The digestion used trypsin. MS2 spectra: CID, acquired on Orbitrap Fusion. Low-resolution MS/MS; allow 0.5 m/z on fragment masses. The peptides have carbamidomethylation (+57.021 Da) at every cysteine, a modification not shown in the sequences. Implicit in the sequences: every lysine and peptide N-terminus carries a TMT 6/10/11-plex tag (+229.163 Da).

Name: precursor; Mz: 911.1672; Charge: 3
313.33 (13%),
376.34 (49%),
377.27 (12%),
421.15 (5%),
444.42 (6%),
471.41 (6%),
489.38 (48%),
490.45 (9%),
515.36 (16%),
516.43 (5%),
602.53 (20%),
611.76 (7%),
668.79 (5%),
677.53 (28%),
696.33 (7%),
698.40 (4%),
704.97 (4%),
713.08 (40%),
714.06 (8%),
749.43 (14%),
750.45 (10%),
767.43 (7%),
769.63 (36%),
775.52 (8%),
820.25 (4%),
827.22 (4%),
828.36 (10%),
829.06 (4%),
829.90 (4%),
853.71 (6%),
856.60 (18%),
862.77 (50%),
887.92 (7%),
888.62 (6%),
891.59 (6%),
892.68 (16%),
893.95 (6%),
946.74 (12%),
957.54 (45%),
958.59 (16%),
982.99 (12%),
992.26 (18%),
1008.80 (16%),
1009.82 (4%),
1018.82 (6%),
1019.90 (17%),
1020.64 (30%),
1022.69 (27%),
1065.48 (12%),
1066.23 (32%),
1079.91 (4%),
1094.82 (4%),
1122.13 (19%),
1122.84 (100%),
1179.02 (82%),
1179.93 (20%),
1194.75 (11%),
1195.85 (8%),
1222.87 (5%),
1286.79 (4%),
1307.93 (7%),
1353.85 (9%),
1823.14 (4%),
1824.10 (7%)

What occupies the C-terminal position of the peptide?
It is lysine (K).

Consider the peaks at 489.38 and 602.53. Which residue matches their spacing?
Difference 113.15, in line with leucine or isoleucine (L/I) (residue mass 113.08).

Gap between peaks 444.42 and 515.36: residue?
The distance between the peaks is 70.94, which fits the residue mass of alanine (A), 71.04.

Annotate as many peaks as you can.
376.34 (y1), 489.38 (y2), 602.53 (y3), 749.43 (y4), 1194.75 (y8), 1307.93 (y9), 887.92 (y14^2+), 444.42 (b2), 515.36 (b3), 828.36 (b6), 957.54 (b7), 1222.87 (b10), 611.76 (b10^2+), 1353.85 (b11), 677.53 (b11^2+), 713.08 (b12^2+), 769.63 (b13^2+), 827.22 (b14^2+), 862.77 (b15^2+), 1823.14 (b16), 992.26 (b17^2+), 1065.48 (b18^2+), 1122.13 (b19^2+), 1179.02 (b20^2+), 471.41 (y2-18), 891.59 (y5-18), 853.71 (b15-18^2+), 982.99 (b17-18^2+), 1008.80 (y6 or y16-17^2+), 377.27 (y1 M+1), 490.45 (y2 M+1), 516.43 (b3 M+1), 958.59 (b7 M+1), 1195.85 (y8 M+1)

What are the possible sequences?
ITAPSEEPPAMAIDAVCFLLK (almost certain, 99%)

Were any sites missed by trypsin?
No missed cleavages.

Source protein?
EF-hand domain-containing protein (PAPYR_11849, A0ABQ8U2Y1), residues 204 to 224.